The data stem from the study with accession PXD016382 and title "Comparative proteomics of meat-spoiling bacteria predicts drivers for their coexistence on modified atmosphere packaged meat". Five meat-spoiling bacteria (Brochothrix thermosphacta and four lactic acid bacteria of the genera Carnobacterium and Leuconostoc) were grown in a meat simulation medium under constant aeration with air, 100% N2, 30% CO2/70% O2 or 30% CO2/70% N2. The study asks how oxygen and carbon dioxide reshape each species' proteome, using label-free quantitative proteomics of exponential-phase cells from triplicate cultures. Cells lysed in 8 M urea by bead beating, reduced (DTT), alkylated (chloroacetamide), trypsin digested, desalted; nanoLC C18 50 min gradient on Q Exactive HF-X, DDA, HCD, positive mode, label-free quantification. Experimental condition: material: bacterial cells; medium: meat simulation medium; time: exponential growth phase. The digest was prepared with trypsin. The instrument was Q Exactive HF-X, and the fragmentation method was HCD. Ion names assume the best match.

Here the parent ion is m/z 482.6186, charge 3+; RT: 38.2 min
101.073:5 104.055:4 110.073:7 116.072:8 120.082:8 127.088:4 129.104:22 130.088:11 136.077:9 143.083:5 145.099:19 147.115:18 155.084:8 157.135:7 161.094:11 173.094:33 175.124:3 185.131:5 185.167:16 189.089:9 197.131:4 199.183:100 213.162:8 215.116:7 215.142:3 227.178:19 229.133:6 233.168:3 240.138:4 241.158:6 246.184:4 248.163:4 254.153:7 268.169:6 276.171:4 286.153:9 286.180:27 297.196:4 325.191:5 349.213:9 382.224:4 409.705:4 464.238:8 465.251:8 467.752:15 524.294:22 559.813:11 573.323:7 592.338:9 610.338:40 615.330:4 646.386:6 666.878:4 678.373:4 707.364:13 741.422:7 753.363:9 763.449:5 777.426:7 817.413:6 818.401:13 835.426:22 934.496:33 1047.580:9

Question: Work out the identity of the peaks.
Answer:
imm(Q) 101.073
y2-NH3++ 116.072
y1-H2O 129.104
y1-NH3 130.088
TA-CO internal 145.099
y1 147.115
TA-H2O internal 155.084
AI-CO internal 157.135
TA internal 173.094
AI internal 185.131
IV-CO internal 185.167
IT-H2O internal 197.131
a2 199.183
IV internal 213.162
IT internal 215.142
b2 227.178
y2 248.163
ITA-H2O internal 268.169
ITA internal 286.180
y3 349.213
y7-NH3++ 409.705
y4 464.238
y8++ 467.752
y9++ 524.294
y10++ 559.813
y5 592.338
y11++ 610.338
y12++ 666.878
y6 707.364
y7-H2O 817.413
y7-NH3 818.401
y7 835.426
y8 934.496
y9 1047.580

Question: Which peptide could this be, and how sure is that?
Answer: LITAIVQDKDTTK [0.99]

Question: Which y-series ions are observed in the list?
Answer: y1, y2, y3, y4, y5, y6, y7, y8, y9, y10, y11 and y12.